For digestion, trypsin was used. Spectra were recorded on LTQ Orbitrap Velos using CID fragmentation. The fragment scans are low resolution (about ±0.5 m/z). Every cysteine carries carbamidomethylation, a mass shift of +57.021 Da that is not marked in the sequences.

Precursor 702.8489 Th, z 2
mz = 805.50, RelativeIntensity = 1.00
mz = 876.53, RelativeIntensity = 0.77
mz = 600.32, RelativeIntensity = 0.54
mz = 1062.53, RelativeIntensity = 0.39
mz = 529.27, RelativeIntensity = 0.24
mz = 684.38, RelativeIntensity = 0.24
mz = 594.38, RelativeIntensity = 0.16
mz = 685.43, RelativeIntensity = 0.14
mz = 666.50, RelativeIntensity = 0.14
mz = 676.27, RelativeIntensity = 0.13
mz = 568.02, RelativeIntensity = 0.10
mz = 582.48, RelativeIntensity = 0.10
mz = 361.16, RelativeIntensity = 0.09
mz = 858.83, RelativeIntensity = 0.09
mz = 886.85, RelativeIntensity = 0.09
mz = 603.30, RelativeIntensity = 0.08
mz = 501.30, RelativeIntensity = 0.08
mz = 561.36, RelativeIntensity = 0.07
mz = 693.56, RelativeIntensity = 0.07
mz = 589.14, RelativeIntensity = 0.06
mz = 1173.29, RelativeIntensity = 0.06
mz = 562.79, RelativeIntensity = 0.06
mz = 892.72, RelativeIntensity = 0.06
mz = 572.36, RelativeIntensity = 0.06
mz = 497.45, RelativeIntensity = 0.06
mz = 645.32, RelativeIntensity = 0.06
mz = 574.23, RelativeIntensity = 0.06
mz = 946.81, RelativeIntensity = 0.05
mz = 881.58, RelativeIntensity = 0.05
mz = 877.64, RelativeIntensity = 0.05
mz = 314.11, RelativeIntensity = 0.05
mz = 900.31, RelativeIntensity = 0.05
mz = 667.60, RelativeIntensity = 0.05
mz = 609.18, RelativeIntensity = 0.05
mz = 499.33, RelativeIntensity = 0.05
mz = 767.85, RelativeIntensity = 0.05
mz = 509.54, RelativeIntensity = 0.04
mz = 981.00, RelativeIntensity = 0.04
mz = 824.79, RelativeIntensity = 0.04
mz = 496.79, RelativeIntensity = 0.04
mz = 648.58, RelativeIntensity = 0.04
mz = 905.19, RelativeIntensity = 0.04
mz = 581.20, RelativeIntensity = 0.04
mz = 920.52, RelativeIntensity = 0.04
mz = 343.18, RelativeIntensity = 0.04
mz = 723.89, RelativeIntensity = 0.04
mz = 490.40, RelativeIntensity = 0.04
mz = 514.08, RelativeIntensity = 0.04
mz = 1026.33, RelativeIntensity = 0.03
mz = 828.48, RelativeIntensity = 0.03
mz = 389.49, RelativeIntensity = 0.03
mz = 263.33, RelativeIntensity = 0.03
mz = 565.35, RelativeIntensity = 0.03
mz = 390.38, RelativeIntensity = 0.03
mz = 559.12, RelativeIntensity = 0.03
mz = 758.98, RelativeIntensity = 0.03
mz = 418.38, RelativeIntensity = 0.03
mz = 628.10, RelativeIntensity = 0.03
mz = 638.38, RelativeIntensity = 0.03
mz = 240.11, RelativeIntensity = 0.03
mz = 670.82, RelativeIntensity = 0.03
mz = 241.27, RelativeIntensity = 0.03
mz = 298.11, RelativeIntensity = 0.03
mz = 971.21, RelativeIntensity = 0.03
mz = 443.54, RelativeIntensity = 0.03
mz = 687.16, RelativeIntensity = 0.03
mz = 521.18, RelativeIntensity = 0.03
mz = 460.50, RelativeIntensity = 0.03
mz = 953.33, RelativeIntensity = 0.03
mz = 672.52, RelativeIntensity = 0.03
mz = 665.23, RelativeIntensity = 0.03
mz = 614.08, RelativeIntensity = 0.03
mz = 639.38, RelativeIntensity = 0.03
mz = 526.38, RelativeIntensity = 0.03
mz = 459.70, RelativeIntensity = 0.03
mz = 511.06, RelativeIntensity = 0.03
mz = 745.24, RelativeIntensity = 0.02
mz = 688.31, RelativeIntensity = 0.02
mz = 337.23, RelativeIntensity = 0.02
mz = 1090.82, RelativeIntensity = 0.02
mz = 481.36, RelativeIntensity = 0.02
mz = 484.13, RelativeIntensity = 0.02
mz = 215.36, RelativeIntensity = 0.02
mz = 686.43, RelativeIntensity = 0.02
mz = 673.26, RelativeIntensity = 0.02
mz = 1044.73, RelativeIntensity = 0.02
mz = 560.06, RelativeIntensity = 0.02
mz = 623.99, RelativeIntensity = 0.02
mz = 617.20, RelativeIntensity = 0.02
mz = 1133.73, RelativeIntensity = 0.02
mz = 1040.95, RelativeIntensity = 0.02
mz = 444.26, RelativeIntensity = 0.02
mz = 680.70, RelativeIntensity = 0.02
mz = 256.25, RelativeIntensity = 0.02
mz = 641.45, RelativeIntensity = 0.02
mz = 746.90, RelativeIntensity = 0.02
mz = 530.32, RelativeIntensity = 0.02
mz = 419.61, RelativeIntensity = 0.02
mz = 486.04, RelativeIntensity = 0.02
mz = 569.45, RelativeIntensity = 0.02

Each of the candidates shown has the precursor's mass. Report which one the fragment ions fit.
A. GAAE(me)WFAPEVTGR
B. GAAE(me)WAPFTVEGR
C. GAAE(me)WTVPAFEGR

Select B (GAAE(me)WAPFTVEGR). b and y ion matches: 10 for A, 13 for B and 10 for C.

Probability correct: 90%
Labelled peaks: [(361.16, "y3"), (501.30, "a5"), (529.27, "b5"), (530.32, "b5+i"), (561.36, "y5"), (594.38, "y10-18(2+)"), (600.32, "b6"), (805.50, "y7"), (876.53, "y8"), (877.64, "y8+i"), (1062.53, "y9")]